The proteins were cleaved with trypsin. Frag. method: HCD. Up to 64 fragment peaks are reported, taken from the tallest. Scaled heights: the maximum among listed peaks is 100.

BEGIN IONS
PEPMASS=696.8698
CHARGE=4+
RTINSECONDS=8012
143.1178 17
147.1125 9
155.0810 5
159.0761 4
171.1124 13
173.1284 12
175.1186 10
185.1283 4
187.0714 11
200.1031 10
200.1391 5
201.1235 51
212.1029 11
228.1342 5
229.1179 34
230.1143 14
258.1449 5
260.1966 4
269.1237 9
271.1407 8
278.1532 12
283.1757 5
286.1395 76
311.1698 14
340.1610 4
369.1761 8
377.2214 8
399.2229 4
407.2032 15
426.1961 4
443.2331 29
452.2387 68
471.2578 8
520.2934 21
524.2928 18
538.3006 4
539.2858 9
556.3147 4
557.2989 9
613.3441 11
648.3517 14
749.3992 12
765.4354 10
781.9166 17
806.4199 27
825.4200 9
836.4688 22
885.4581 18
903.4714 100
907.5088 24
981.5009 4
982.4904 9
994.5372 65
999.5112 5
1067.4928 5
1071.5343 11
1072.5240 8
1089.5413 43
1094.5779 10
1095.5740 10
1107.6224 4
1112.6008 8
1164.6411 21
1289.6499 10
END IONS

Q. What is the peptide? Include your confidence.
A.
  GATVNLGETVGIIAAQSIGEPGTQLTMR | 99%

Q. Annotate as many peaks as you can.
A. y(8) at 903.4714; y(8)++ at 452.2387; int TV at 201.1235; y(10) at 1089.5413; b(5) at 443.2331; y(7) at 806.4199; y(4) at 520.2934; y(8)-H2O at 885.4581; int LG-CO at 143.1178; y(3) at 407.2032; b(3) at 230.1143; b(4)-H2O at 311.1698; y(5) at 648.3517; int LG at 171.1124; int TV-CO at 173.1284; y(6) at 749.3992; y(10)-H2O at 1071.5343; int GE at 187.0714; b(3)-H2O at 212.1029; b(12)-NH3 at 1095.5740; int AQ at 200.1031; b(12)-H2O at 1094.5779; y(12) at 1289.6499; y(1) at 175.1186; b(11)-NH3 at 982.4904; b(6)-NH3 at 539.2858; b(9)-H2O at 825.4200; int AAQ at 271.1407; b(12) at 1112.6008; y(10)-NH3 at 1072.5240; int PG at 155.0810; int NL-CO at 200.1391; int TVG at 258.1449; b(11) at 999.5112; int NL at 228.1342; b(11)-H2O at 981.5009; b(6)-H2O at 538.3006; b(5)-NH3 at 426.1961; b(6) at 556.3147; int IA at 185.1283; int GT at 159.0761